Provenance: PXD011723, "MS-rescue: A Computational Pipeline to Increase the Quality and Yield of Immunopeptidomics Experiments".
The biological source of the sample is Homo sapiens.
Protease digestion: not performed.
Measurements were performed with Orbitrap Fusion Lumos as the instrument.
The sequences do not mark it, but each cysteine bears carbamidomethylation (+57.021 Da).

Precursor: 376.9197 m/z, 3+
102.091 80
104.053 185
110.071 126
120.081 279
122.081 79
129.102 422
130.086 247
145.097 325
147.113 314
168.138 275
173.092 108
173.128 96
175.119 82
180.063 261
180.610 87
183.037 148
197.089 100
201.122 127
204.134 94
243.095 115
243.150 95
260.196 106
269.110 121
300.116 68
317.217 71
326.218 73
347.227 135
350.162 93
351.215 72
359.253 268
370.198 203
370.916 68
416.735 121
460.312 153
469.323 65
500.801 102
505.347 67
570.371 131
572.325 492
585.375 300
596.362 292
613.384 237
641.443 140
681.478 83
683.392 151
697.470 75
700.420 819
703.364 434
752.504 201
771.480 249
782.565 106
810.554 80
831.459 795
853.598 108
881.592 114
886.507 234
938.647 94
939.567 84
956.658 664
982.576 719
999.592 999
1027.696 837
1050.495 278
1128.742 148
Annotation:
147.113	y1
260.196	y2
347.227	y3
460.312	y4
956.658	y8
1027.696	y9
173.092	b2
570.371	b5
129.102	y1-H2O
130.086	y1-NH3
938.647	y8-H2O
505.347	y9-H2O^2+
326.218	b6-H2O^2+
145.097	a2
370.916	precursor-H2O^3+
1128.742	precursor
469.323	int. ALRK
Best candidate: TALRKVLSLK, near certain, 99%
Mods: none
Precursor error: -1.6 ppm
Matched intensity: 28%
Bonds covered: 7 of 9
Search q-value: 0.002
Source protein: Rho guanine nucleotide exchange factor 1 (ARHGEF1, Q92888)
Observed mass: 1127.737 Da